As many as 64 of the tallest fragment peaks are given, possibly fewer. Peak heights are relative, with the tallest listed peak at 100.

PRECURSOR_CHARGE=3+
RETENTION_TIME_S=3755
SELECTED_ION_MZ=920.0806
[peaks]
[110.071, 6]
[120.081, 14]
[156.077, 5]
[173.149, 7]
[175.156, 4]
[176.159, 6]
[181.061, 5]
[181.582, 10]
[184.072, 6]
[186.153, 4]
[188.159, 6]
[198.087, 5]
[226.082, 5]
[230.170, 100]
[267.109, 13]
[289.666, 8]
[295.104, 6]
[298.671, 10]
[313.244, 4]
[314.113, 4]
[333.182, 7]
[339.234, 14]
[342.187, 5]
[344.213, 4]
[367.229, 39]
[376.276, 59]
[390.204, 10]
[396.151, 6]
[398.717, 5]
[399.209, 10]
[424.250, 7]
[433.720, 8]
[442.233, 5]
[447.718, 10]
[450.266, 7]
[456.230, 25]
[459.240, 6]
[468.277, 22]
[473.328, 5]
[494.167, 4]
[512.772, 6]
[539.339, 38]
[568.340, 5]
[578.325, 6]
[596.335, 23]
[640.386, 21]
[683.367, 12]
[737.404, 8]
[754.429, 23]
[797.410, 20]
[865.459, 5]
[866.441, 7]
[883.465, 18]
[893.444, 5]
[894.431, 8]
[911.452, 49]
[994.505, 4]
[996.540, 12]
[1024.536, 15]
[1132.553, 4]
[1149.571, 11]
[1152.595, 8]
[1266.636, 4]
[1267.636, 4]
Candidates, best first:
1) (tmt)-HTQSNNIQNFS(ph)S(ph)QENTYK(tmt) (99%)
Formula: C105[13C]8H176N30[15N]2O44P2 | Monoisotopic mass: 2757.2202 Da | Share of listed intensity explained: 81% | Bond coverage: 14 of 17 | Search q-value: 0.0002 | Source protein: Malaria antigen (PF3D7_1325400, Q8IE65) | Protein positions: 1214-1231 | Observed mass: 2757.220 Da | Residues the ladder does not order: F10-Q13
Explained peaks: 110.071 imm. H; 120.081 imm. F; 230.170 tag ion; 289.666 b3-H2O²⁺; 298.671 b3²⁺; 333.182 b4-H2O²⁺; 339.234 a1; 342.187 b4²⁺; 367.229 b1; 376.276 y1; 390.204 b5-H2O²⁺; 399.209 b5²⁺; 447.718 b6-NH3²⁺; 450.266 b2-H2O; 456.230 b6²⁺; 468.277 b2; 512.772 b7²⁺; 539.339 y2; 568.340 a3; 578.325 b3-H2O; 596.335 b3; 640.386 y3; 683.367 b4; 737.404 y4-NH3; 754.429 y4; 797.410 b5; 865.459 y5-H2O; 866.441 y5-NH3; 883.465 y5; 893.444 b6-H2O; 894.431 b6-NH3; 911.452 b6; 994.505 y6-NH3; 996.540 a7; 1024.536 b7; 1152.595 b8; 1266.636 b9; 1267.636 b9 M+1

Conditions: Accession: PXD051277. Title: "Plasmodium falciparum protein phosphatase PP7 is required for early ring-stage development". The sample is from Plasmodium falciparum 3D7. Conditions of this sample: strain: 3D7 DiCre PP7-HA:loxP; material: schizonts (saponin-lysed parasite pellet); medium: RPMI 1640 with Albumax II in human erythrocytes; extract: SMOAC phosphopeptide enrichment, basic reversed-phase fractionation; tmt channels: vehicle (DMSO) vs rapamycin-induced PP7 disruption, 5 each; fraction: fraction 4. Cleavage enzyme: trypsin. Peptides were fragmented with HCD and the spectra were recorded on Orbitrap Eclipse.